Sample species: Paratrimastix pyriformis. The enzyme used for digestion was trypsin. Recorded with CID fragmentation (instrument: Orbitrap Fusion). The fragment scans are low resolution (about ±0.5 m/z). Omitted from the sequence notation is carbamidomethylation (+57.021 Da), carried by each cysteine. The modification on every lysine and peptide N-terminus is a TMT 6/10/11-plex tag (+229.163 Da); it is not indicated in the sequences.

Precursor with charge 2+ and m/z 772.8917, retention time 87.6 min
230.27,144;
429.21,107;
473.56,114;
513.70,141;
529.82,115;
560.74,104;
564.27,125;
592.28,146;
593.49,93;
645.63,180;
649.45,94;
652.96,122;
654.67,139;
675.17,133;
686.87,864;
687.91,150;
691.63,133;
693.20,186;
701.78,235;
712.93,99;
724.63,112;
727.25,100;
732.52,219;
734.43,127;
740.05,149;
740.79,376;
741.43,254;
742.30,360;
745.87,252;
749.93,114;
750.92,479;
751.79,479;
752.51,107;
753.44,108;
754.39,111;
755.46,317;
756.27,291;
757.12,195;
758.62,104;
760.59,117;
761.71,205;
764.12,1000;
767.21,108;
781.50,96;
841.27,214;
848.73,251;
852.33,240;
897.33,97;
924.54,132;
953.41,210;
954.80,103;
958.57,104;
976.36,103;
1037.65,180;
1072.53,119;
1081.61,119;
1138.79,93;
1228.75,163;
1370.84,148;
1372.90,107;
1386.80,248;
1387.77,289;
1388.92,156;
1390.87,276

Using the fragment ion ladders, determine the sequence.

Neutral mass 1543.769 Da (precursor m/z 772.8917, 2+).

y series, C-terminal end first, starting from the mass of water plus a proton (19.018):
y 781.50: +762.48 = an open gap
y 852.33: +70.83 = A
y 953.41: +101.08 = T
y 1081.61: +128.20 = Q
y 1228.75: +147.14 = F
How far from the last y ion to MH+? 316.03 = S with the terminal +229.16

b series, reading in from the N-terminus, initial value a proton (1.007):
b 592.28: +591.27 = an open gap
b 693.20: +100.92 = T
b 924.54: +231.34 = perhaps A + C(+57.02) (order unknown)
b 1037.65: +113.11 = L/I
Subtract the last b ion from the whole peptide (MH+, less water): 489.12 = an open gap

Across the two ladders, b 924.54 to the complement of y 781.50: 160.26 = C(+57.02)

The steps fix SFQTACL{489.12}, where a mass stands for residues that they leave open. Leu and Ile weigh the same, so both are written L.

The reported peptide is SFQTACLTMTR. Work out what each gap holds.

489.12 = TMTR (calculated 489.237)
Peptide mass: 1543.769 Da (calculated).

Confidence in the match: 0.99
Marked peaks:
m/z 764.12: prec-H2O^2
m/z 852.33: y7
m/z 953.41: y8
m/z 693.20: b4
m/z 1037.65: b7
m/z 1228.75: y10
m/z 592.28: b3
m/z 675.17: b4-H2O
m/z 924.54: b6
m/z 564.27: a3
m/z 1081.61: y9
m/z 781.50: y6